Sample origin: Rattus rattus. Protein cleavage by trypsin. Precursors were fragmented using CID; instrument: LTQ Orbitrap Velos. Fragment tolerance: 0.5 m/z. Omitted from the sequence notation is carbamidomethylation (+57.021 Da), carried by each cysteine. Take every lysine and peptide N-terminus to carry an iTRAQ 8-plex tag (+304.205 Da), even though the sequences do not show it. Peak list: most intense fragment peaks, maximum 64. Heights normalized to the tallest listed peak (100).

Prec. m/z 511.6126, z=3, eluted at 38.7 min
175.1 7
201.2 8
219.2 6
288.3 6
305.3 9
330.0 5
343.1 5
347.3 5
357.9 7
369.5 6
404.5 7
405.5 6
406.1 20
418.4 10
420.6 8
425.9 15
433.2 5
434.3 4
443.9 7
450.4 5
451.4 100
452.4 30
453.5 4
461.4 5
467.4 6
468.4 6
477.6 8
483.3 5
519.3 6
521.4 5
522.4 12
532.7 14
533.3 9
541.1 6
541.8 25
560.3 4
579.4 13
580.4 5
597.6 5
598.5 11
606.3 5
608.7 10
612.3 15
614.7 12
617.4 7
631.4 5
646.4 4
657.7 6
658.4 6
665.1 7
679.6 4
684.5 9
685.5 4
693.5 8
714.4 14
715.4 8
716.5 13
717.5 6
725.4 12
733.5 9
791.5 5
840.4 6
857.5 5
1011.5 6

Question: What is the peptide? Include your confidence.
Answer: {"FCLDNGAK": "99%"}

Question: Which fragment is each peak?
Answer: 347.3 y4++; 451.4 y1; 461.4 y6++; 522.4 y2; 579.4 y3; 580.4 y3 13C; 612.3 b2; 693.5 y4; 725.4 b3; 791.5 y5-NH3; 840.4 b4; 1011.5 b6

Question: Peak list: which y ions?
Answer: y1, y2, y3, y4 and y6.